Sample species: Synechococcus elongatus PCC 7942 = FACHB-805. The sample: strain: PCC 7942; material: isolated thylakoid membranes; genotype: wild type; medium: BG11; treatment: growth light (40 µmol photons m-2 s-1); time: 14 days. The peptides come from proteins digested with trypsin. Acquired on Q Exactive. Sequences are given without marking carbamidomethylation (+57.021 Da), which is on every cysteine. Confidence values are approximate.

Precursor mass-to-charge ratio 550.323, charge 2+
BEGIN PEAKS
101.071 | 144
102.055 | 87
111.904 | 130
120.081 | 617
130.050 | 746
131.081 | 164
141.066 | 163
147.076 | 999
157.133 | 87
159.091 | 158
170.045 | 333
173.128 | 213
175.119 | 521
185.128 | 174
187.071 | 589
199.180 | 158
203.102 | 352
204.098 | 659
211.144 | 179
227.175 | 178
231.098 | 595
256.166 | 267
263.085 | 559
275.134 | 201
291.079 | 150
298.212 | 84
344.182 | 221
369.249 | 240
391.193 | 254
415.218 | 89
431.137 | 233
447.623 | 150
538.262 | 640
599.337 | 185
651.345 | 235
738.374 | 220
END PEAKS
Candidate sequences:
* TELLAALLAGQ: high
Mods: none
Monoisotopic mass: 1098.6285 Da
Explained intensity: 54%
Peptide ends: one end was not made by the enzyme
Interpreted peaks: y1 (147.08); y1-NH3 (130.05); y2 (204.10); b2 (231.10); y2-NH3 (187.07); a2 (203.10); int LAA (256.17); int LLAA (369.25); b3 (344.18); y3 (275.13); b6 (599.34); int LL (227.18); int LA (185.13); int LL-CO (199.18); immonium Q (101.07); int LA-CO (157.13); immonium E (102.06); int LLA (298.21)